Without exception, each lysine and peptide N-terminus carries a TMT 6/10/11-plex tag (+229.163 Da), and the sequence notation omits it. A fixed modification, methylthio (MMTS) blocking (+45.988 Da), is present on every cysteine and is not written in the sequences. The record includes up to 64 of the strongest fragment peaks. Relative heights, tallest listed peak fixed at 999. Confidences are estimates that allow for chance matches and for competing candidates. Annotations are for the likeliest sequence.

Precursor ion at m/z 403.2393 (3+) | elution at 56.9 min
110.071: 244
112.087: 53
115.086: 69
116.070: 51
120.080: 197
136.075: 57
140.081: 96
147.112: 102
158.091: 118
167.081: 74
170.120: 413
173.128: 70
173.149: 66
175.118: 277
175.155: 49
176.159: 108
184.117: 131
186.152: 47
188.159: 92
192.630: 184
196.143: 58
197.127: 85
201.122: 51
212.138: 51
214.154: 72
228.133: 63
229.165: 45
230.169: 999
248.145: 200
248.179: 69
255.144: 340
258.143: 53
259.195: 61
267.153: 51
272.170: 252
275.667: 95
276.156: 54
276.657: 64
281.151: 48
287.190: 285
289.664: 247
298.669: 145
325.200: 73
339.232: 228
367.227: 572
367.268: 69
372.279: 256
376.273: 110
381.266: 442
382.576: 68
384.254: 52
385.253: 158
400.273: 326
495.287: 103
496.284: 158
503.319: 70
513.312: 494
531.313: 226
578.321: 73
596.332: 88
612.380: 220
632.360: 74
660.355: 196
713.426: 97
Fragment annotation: 175.12 (y1) | 272.17 (y2) | 385.25 (y3) | 513.31 (y4) | 612.38 (y5) | 713.43 (y6) | 367.23 (b1) | 184.12 (b1++) | 495.29 (b2) | 248.15 (b2++) | 596.33 (b3) | 298.67 (b3++) | 158.09 (y1-NH3) | 255.14 (y2-NH3) | 496.28 (y4-NH3) | 578.32 (b3-H2O) | 289.66 (b3-H2O++) | 339.23 (a1) | 173.13 (int TV-CO) | 201.12 (int TV) | 228.13 (int VQ) | 110.07 (immonium H) | 112.09 (immonium R-NH3) | 230.17 (whole tag)
Top hit: HQTVQLPR
Posterior probability: 99%
PTMs: only the fixed ones
Precursor error: -6.2 ppm
Backbone bonds with an ion: 7 of 7
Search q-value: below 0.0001

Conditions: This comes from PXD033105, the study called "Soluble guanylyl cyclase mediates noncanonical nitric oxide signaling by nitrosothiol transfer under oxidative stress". The study's record names Mus musculus and Rattus norvegicus. Enzyme: trypsin. Spectra from Q Exactive HF.